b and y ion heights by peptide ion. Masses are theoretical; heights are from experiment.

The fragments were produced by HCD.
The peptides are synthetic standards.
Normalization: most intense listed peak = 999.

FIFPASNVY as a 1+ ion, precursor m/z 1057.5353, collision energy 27
m/z=261.160 intensity=120 ion=b2+ / m/z=408.228 intensity=70 ion=b3+ / m/z=482.225 intensity=30 ion=y4+ / m/z=505.281 intensity=30 ion=b4+ / m/z=576.318 intensity=80 ion=b5+ /
m/z=650.314 intensity=999 ion=y6+ / m/z=663.350 intensity=60 ion=b6+ / m/z=777.393 intensity=70 ion=b7+ / m/z=797.383 intensity=390 ion=y7+ / m/z=876.461 intensity=180 ion=b8+

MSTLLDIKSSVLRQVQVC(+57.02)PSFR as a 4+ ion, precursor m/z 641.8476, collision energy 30
m/z=175.119 intensity=30 ion=y1+ / m/z=219.080 intensity=170 ion=b2+ / m/z=320.127 intensity=20 ion=b3+ / m/z=333.655 intensity=20 ion=y5++ / m/z=409.219 intensity=20 ion=y3+ /
m/z=506.272 intensity=320 ion=y4+ / m/z=597.661 intensity=60 ion=y15+++ / m/z=635.356 intensity=100 ion=y16+++ / m/z=638.833 intensity=50 ion=y10++ / m/z=661.323 intensity=20 ion=b6+ /
m/z=666.303 intensity=110 ion=y5+ / m/z=673.698 intensity=70 ion=y17+++ / m/z=695.375 intensity=100 ion=y11++ / m/z=711.393 intensity=300 ion=y18+++ / m/z=744.909 intensity=30 ion=y12++ /
m/z=749.088 intensity=230 ion=y19+++ / m/z=765.371 intensity=80 ion=y6+ / m/z=782.770 intensity=529 ion=y20+++ / m/z=788.425 intensity=180 ion=y13++ / m/z=797.424 intensity=50 ion=b21+++ /
m/z=811.781 intensity=999 ion=y21+++ / m/z=831.941 intensity=809 ion=y14++ / m/z=895.988 intensity=330 ion=y15++ / m/z=900.506 intensity=60 ion=b16++ / m/z=952.530 intensity=150 ion=y16++ /
m/z=1010.044 intensity=230 ion=y17++ / m/z=1066.586 intensity=150 ion=y18++

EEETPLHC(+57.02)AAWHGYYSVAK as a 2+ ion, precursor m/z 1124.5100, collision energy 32
m/z=147.113 intensity=150 ion=y1+ / m/z=218.150 intensity=290 ion=y2+ / m/z=259.092 intensity=400 ion=b2+ / m/z=388.135 intensity=230 ion=b3+ / m/z=404.250 intensity=759 ion=y4+ /
m/z=567.314 intensity=300 ion=y5+ / m/z=759.825 intensity=430 ion=b13++ / m/z=775.354 intensity=490 ion=y13++ / m/z=787.398 intensity=809 ion=y7+ / m/z=836.378 intensity=350 ion=b7+ /
m/z=841.357 intensity=400 ion=b14++ / m/z=880.422 intensity=999 ion=y15++ / m/z=922.888 intensity=220 ion=b15++ / m/z=924.457 intensity=679 ion=y8+ / m/z=930.946 intensity=230 ion=y16++ /
m/z=1110.537 intensity=410 ion=y9+ / m/z=1138.483 intensity=280 ion=b10+ / m/z=1181.574 intensity=300 ion=y10+ / m/z=1252.611 intensity=240 ion=y11+ / m/z=1324.563 intensity=280 ion=b11+ /
m/z=1412.642 intensity=749 ion=y12+ / m/z=1461.622 intensity=210 ion=b12+ / m/z=1549.700 intensity=280 ion=y13+

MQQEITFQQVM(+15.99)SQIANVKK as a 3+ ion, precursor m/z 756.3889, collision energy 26
m/z=147.113 intensity=70 ion=y1+ / m/z=260.106 intensity=539 ion=b2+ / m/z=275.208 intensity=40 ion=y2+ / m/z=388.165 intensity=120 ion=b3+ / m/z=488.319 intensity=40 ion=y4+ /
m/z=517.208 intensity=110 ion=b4+ / m/z=517.787 intensity=50 ion=y9++ / m/z=559.356 intensity=50 ion=y5+ / m/z=567.321 intensity=20 ion=y10++ / m/z=630.292 intensity=90 ion=b5+ /
m/z=631.350 intensity=10 ion=y11++ / m/z=695.380 intensity=110 ion=y12++ / m/z=731.339 intensity=20 ion=b6+ / m/z=768.914 intensity=130 ion=y13++ / m/z=819.438 intensity=400 ion=y14++ /
m/z=875.980 intensity=330 ion=y15++ / m/z=878.408 intensity=20 ion=b7+ / m/z=887.531 intensity=70 ion=y8+ / m/z=940.501 intensity=390 ion=y16++ / m/z=1004.530 intensity=999 ion=y17++ /
m/z=1034.566 intensity=130 ion=y9+ / m/z=1061.027 intensity=70 ion=b18++ / m/z=1133.635 intensity=20 ion=y10+ / m/z=1261.693 intensity=20 ion=y11+

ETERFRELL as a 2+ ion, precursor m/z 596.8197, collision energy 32
m/z=132.102 intensity=310 ion=y1+ / m/z=231.098 intensity=90 ion=b2+ / m/z=245.186 intensity=130 ion=y2+ / m/z=410.209 intensity=320 ion=b6++ / m/z=417.253 intensity=559 ion=y6++ /
m/z=474.730 intensity=669 ion=b7++ / m/z=481.775 intensity=90 ion=y7++ / m/z=516.241 intensity=140 ion=b4+ / m/z=530.330 intensity=160 ion=y4+ / m/z=531.272 intensity=829 ion=b8++ /
m/z=532.298 intensity=999 ion=y8++ / m/z=663.310 intensity=40 ion=b5+ / m/z=677.398 intensity=450 ion=y5+